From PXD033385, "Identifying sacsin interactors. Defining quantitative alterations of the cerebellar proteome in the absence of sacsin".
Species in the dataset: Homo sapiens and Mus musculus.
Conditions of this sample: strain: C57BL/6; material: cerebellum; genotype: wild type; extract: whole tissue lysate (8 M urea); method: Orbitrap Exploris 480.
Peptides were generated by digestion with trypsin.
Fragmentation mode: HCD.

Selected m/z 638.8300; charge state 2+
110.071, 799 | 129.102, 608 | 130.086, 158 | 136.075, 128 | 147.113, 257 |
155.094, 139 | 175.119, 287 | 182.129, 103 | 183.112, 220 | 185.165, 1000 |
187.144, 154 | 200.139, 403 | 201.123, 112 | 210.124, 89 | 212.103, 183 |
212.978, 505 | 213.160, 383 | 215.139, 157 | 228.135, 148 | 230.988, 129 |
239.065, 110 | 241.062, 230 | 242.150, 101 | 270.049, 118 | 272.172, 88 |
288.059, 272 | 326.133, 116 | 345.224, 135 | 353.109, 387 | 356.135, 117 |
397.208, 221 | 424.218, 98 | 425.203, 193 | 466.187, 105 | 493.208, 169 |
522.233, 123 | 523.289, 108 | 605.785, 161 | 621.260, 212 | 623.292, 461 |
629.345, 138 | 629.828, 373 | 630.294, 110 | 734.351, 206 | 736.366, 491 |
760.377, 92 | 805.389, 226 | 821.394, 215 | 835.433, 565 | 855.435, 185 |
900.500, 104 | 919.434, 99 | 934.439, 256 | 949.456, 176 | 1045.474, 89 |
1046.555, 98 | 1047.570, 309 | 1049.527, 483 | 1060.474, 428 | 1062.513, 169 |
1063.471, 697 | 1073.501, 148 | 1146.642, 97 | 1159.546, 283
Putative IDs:
1. QVDVVITCTGNK - confident, 99%
Molecular formula: C53H93N15O19S
Error: -3.0 ppm
Explained intensity: 27%
Bonds covered: 5 of 11
Protein match: S-adenosylhomocysteine hydrolase-like protein 1 (AHCYL1, O43865)
Stretches of unproven order: Q1-V2, D3-V4, I6-T7, C8-N11
Matched peaks:
| m/z | ion |
|---|---|
| 129.102 | y1-H2O |
| 835.433 | y8 |
| 736.366 | y7 |
| 1049.527 | y10 |
| 200.139 | a2 |
| 629.828 | parent-H2O^2 |
| 147.113 | y1 |
| 425.203 | b4-NH3 |
| 130.086 | y1-NH3 |
| 228.135 | b2 |
| 522.233 | y5 |
| 326.133 | b3-NH3 |
| 523.289 | b5-H2O |
| 424.218 | b4-H2O |
| 210.124 | b2-H2O |